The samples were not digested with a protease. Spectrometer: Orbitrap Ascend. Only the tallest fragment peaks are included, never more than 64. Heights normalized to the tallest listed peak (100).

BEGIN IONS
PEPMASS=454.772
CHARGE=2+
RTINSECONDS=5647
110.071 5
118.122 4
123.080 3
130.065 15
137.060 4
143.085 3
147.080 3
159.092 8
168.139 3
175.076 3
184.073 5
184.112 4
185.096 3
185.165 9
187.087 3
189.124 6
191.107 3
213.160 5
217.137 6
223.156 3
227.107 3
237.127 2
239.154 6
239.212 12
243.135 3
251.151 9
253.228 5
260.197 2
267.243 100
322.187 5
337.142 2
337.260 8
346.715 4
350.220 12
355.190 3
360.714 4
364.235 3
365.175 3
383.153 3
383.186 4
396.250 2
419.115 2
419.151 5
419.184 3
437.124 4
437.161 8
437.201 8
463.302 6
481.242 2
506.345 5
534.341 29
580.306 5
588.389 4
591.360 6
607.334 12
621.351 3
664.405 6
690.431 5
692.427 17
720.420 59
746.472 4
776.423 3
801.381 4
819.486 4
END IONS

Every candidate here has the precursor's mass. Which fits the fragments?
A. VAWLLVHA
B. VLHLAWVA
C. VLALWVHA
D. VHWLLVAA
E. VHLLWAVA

Answer B: VLHLAWVA.

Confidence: 0.99
Assigned peaks:
| m/z | ion |
|---|---|
| 189.12 | y2 |
| 213.16 | b2 |
| 350.22 | b3 |
| 463.30 | b4 |
| 534.34 | b5 |
| 720.42 | b6 |
| 360.71 | b6++ |
| 819.49 | b7 |
| 185.17 | a2 |
| 506.35 | a5 |
| 692.43 | a6 |
| 322.19 | int(HLA) |
| 364.24 | int(LHL) |
| 110.07 | immonium H |
| 159.09 | immonium W |